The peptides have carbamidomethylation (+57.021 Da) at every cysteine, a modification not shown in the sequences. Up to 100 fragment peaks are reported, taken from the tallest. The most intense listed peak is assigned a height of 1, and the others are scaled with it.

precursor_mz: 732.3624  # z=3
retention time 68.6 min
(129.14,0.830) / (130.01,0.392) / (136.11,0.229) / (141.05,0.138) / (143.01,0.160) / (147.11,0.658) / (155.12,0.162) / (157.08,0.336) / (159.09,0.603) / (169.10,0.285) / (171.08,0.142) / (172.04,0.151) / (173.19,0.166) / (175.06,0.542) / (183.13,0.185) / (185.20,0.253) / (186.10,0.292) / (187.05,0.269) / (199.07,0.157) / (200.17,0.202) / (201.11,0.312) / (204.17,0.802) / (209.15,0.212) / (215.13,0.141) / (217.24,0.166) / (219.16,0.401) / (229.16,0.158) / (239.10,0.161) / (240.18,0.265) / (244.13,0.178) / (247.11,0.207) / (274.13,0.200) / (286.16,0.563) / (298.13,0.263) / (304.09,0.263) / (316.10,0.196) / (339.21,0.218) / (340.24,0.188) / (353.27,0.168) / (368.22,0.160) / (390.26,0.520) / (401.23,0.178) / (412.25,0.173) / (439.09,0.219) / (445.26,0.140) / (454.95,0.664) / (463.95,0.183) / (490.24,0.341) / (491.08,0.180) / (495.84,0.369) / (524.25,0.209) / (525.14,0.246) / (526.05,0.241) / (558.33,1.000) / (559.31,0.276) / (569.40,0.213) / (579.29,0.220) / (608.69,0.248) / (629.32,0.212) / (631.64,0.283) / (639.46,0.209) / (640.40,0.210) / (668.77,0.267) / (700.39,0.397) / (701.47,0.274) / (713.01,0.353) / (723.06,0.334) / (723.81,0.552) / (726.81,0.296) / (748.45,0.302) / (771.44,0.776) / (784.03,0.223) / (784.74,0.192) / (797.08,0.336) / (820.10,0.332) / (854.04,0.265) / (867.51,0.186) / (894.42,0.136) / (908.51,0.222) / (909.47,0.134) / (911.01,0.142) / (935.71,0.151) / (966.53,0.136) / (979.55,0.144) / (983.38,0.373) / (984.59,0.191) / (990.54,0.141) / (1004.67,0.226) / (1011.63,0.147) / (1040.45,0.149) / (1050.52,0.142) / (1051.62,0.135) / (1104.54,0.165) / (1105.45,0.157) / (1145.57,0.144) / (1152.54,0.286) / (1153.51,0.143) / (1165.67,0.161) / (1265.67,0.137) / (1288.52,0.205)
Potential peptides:
- SSEADIDKALDAAHAAAPAWGK	almost certain
PTMs: none
Theoretical neutral mass: 2194.0655 Da
Precursor mass error: -0.0 ppm
Precursor neutral mass: 2194.065 Da
What each peak is: y1-H2O = 129.14; y1 = 147.11; b2-H2O = 157.08; imm W = 159.09; b2 = 175.06; y2-H2O = 186.10; y2 = 204.17; b3-H2O = 286.16; b3 = 304.09; y3 = 390.26; y9++ = 454.95; b5 = 490.24; y5 = 558.33; y5 isotope = 559.31; y6 = 629.32; y7 = 700.39; b14++ = 713.01; b15++ = 748.45; y8 = 771.44; b16++ = 784.03; y16++ = 797.08; y9 = 908.51; y9 isotope = 909.47; y18++ = 911.01; y10 = 979.55; y11 = 1050.52; b11 = 1145.57; y12 = 1165.67

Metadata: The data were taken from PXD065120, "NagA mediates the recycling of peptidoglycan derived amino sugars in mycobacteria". Source organism: Mycolicibacterium smegmatis. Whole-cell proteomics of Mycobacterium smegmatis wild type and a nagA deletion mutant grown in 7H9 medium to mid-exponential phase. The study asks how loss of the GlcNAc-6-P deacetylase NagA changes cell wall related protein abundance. Recorded for this sample: material: whole cells; medium: Middlebrook 7H9; time: mid-exponential phase (OD600 0.8); genotype: nagA deletion mutant. The protease here was trypsin. Run on Orbitrap Fusion. Fragment m/z values are accurate only to about 0.5.